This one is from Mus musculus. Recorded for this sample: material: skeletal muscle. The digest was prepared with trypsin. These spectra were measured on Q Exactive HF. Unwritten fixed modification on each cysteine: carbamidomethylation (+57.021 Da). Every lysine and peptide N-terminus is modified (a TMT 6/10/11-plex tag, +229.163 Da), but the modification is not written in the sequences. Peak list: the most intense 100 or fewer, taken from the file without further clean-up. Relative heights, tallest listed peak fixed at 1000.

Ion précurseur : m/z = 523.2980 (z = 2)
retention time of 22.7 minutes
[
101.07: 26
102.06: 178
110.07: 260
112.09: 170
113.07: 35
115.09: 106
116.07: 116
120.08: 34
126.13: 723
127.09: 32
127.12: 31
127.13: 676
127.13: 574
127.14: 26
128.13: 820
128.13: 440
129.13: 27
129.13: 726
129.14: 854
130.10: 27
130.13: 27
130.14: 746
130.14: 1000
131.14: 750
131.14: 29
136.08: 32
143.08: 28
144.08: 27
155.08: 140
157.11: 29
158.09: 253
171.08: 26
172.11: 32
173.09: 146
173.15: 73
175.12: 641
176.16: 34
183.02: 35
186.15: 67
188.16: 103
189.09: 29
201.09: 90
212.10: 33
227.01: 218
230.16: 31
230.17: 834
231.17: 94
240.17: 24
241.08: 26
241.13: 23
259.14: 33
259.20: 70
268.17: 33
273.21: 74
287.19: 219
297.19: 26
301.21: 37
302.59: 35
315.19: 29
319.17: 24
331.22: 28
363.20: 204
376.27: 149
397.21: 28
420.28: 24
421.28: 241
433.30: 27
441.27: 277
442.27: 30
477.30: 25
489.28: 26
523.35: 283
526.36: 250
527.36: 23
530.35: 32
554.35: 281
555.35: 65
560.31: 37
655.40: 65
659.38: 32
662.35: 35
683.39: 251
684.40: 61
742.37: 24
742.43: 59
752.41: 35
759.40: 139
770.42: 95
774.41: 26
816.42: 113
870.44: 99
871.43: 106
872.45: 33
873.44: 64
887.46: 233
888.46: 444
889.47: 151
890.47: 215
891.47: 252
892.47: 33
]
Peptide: GPGIESTR, 99%
Explained intensity: 72%; Neutral mass: 1044.581 Da
What each peak is: 102.06 [imm(E)]; 112.09 [imm(R-NH3)]; 126.13 [tag reporter]; 127.12 [tag reporter]; 127.13 [tag reporter]; 127.13 [tag reporter]; 127.14 [tag reporter]; 128.13 [tag reporter]; 128.13 [tag reporter]; 129.13 [tag reporter]; 129.13 [tag reporter]; 129.14 [tag reporter]; 130.13 [tag reporter]; 130.14 [tag reporter]; 130.14 [tag reporter]; 131.14 [tag reporter]; 131.14 [tag reporter]; 157.11 [y1-H2O]; 158.09 [y1-NH3]; 175.12 [y1]; 230.17 [cleaved tag]; 231.17 [cleaved tag isotope]; 259.14 [y2-NH3]; 259.20 [a1]; 268.17 [internal PGI]; 287.19 [b1]; 363.20 [y3]; 397.21 [internal PGIE]; 441.27 [b3]; 442.27 [b3 isotope]; 526.36 [a4]; 527.36 [a4 isotope]; 554.35 [b4]; 555.35 [b4 isotope]; 655.40 [a5]; 662.35 [y6]; 683.39 [b5]; 684.40 [b5 isotope]; 742.37 [y7-NH3]; 742.43 [a6]; 752.41 [b6-H2O]; 759.40 [y7]; 770.42 [b6]